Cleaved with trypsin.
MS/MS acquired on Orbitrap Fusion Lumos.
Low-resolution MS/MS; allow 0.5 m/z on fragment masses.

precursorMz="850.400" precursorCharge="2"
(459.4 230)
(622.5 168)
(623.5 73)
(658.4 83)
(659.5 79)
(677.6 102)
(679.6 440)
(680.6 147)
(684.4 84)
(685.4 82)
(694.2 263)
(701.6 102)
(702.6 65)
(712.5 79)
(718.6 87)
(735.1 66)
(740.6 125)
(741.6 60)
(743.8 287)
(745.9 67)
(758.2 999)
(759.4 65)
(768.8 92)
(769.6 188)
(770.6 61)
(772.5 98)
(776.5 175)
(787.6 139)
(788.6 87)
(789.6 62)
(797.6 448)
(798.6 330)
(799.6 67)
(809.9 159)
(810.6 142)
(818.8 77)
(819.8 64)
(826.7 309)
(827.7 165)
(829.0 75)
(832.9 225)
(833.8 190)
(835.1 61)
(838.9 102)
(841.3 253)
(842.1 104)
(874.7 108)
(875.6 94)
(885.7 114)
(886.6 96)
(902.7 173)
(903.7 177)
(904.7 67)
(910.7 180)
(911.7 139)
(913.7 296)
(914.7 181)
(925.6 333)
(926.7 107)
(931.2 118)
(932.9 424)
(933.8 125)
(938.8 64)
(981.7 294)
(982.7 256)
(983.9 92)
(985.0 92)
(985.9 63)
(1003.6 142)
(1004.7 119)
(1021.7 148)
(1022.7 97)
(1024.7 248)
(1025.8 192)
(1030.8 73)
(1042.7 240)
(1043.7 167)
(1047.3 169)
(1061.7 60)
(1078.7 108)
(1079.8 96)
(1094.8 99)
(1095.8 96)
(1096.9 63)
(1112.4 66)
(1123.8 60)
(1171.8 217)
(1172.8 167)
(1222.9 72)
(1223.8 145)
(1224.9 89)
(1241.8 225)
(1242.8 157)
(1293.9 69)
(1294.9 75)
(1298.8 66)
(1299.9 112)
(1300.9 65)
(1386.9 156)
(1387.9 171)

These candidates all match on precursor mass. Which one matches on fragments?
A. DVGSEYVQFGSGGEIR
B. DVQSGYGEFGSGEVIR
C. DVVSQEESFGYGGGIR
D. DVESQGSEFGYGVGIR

Option C, DVVSQEESFGYGGGIR. Count of matched b and y ions: 2 for A, 3 for B, 18 for C and 1 for D.

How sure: secure
Identified fragments: 459.4 (y5), 622.5 (y6), 679.6 (y7), 826.7 (y8), 913.7 (y9), 1042.7 (y10), 1171.8 (y11), 1299.9 (y12), 1386.9 (y13), 694.2 (y13^2), 743.8 (y14^2), 658.4 (b6), 787.6 (b7), 874.7 (b8), 1021.7 (b9), 1078.7 (b10), 1241.8 (b11), 1298.8 (b12), 769.6 (b7-H2O), 1003.6 (b9-H2O), 1061.7 (b10-NH3), 1223.8 (b11-H2O), 623.5 (y6 iso1), 680.6 (y7 iso1), 788.6 (b7 iso1), 827.7 (y8 iso1), 914.7 (y9 iso1), 1022.7 (b9 iso1), 1043.7 (y10 iso1), 1172.8 (y11 iso1), 1224.9 (b11-H2O iso1), 1242.8 (b11 iso1), 1300.9 (y12 iso1)